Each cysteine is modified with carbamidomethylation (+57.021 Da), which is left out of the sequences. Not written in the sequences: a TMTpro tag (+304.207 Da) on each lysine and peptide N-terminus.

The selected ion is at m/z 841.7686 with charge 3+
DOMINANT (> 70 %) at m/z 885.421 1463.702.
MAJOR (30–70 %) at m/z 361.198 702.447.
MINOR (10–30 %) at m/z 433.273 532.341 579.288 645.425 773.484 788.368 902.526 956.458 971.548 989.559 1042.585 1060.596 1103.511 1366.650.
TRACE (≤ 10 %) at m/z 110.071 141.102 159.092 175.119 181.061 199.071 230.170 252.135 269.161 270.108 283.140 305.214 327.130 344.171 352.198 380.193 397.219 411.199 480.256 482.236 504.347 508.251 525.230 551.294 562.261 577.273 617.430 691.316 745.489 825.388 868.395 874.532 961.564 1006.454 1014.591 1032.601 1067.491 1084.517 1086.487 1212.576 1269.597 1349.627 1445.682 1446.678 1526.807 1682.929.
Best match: QVLGAESAPPGQQAPPNTDWR [high, 99%]
Monoisotopic mass: 2522.2838 Da
Backbone bonds with an ion: 19 of 20
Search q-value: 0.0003
Protein match: Protocadherin gamma-C3 (Pcdhgc3, I6LBX8)
Peak assignments: 175.119 = y1+ | 361.198 = y2+ | 577.273 = y4+ | 691.316 = y5+ | 788.368 = y6+ | 885.421 = y7+ | 956.458 = y8+ | 1084.517 = y9+ | 1212.576 = y10+ | 1269.597 = y11+ | 1366.650 = y12+ | 1463.702 = y13+ | 433.273 = b1+ | 532.341 = b2+ | 645.425 = b3+ | 702.447 = b4+ | 773.484 = b5+ | 902.526 = b6+ | 989.559 = b7+ | 1060.596 = b8+ | 344.171 = y2-NH3+ | 868.395 = y7-NH3+ | 1067.491 = y9-NH3+ | 1349.627 = y12-NH3+ | 1445.682 = y13-H2O+ | 1446.678 = y13-NH3+ | 971.548 = b7-H2O+ | 1042.585 = b8-H2O+ | 504.347 = a2+ | 617.430 = a3+ | 745.489 = a5+ | 874.532 = a6+ | 961.564 = a7+ | 1032.601 = a8+ | 252.135 = internal-PPG | 283.140 = internal-PGQ | 380.193 = internal-PPGQ | 411.199 = internal-PGQQ | 482.236 = internal-PGQQA | 508.251 = internal-PPGQQ | 525.230 = internal-PPNTD | 579.288 = internal-PPGQQA | 159.092 = imm(W) | 305.214 = intact tag

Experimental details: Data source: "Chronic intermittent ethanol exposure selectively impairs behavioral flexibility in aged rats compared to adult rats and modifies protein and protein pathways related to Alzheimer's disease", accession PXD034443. Derived from Rattus norvegicus. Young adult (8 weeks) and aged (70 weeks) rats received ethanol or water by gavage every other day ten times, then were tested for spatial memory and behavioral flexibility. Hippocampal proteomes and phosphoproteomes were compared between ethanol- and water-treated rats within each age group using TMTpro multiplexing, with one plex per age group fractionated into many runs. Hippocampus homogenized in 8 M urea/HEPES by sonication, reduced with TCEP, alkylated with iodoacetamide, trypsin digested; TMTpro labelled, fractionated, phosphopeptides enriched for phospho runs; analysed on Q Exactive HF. Conditions of this sample: material: hippocampus; time: young adult (8 weeks old at start); tmt mix: ethanol gavage and water gavage rats; fraction: 19. Enzymatic digestion was performed using trypsin. Spectrometer: Q Exactive HF.